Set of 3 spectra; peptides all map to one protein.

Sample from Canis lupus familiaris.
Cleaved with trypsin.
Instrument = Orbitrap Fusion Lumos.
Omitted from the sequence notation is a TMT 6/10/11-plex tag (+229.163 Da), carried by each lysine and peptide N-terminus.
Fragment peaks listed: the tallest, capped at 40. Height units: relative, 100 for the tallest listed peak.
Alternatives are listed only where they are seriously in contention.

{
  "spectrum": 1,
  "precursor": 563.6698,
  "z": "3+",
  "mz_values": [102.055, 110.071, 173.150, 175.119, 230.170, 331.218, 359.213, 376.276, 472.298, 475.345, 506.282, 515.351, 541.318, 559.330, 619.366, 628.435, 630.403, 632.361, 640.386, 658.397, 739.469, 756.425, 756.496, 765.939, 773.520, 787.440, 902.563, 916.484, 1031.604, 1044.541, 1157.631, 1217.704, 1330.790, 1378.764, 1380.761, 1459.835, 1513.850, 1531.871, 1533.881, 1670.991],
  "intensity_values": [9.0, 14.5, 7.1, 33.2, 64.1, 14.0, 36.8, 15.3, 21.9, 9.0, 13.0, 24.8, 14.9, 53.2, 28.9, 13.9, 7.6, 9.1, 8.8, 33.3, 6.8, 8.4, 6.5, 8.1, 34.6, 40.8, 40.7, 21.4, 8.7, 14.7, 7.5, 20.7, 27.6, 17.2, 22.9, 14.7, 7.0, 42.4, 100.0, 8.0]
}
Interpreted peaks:
175.12	y1 +R
773.52	y4 +QIK
902.56	y5 +E
1031.60	y6 +E
1217.70	y8 +SV
1330.79	y9 +L
359.21	b1 +E
472.30	b2 +L
559.33	b3 +S
658.40	b4 +V
787.44	b5 +E
916.48	b6 +E
1044.54	b7 +Q
1157.63	b8 +I
515.35	y2-NH3
628.44	y3-NH3
756.50	y4-NH3
541.32	b3-H2O
640.39	b4-H2O
331.22	a1
630.40	a4
102.06	Imm-E
230.17	whole tag
Hits:
1. ELSVEEQIKR (confidence 99%)

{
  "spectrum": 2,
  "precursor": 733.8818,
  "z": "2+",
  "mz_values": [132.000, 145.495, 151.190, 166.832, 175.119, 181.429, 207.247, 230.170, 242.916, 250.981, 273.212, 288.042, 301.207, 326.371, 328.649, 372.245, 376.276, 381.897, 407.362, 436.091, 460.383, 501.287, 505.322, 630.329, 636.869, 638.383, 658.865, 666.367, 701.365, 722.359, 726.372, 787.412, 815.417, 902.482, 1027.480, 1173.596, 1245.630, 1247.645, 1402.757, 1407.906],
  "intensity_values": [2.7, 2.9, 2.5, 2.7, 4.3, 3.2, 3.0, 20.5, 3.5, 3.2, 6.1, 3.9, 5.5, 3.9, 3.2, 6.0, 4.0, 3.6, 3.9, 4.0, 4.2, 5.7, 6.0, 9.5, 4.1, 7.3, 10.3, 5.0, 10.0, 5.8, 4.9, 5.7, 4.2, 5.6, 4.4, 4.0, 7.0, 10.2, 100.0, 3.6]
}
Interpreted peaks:
376.28	y1 +K
505.32	y2 +E
301.21	b1 +A
372.25	b2 +A
501.29	b3 +E
630.33	b4 +E
701.37	b5 +A
815.42	b6 +N
902.48	y6-CH4SO
273.21	a1
787.41	a6
230.17	whole tag
Hits:
1. AAEEANM[Oxidation]EK (confidence 99%)

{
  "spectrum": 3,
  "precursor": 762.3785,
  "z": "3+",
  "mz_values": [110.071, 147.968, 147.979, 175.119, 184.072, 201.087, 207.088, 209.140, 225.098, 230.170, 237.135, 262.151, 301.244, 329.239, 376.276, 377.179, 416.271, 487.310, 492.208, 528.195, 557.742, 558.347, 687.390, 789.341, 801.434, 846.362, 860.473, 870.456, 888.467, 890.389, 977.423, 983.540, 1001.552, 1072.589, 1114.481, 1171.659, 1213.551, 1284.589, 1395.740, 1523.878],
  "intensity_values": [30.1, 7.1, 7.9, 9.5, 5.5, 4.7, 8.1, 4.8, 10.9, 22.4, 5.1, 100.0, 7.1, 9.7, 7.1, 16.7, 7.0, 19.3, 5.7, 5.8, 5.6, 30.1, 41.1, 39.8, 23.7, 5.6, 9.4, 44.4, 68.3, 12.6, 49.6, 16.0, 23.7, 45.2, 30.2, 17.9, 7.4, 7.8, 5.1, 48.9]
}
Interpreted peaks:
175.12	y1 +R
262.15	y2 +S
377.18	y3 +D
492.21	y4 +D
789.34	y7 +PAE
890.39	y8 +T
977.42	y9 +S
1114.48	y10 +H
557.74	y10++
1213.55	y11 +V
1284.59	y12 +A
329.24	b1 +V
416.27	b2 +S
487.31	b3 +A
558.35	b4 +A
687.39	b5 +E
801.43	b6 +N
888.47	b7 +S
1001.55	b8 +L
1072.59	b9 +A
1171.66	b10 +V
1395.74	b12 +HS
870.46	b7-H2O
983.54	b8-H2O
301.24	a1
860.47	a7
201.09	internal AE
207.09	internal HS-H2O
209.14	internal VH-CO
225.10	internal HS
237.14	internal VH
528.20	internal PAEDD
110.07	Imm-H
230.17	whole tag
Hits:
1. VSAAENSLAVHSTPAEDDSR (confidence 99%)

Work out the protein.
LIM domain and actin binding 1 (LIMA1, A0A8C0PHB9).

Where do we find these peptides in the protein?
AAEEANMEK (44-52), VSAAENSLAVHSTPAEDDSR (326-345), ELSVEEQIKR (740-749).

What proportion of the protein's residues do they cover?
39/762 residues (5%).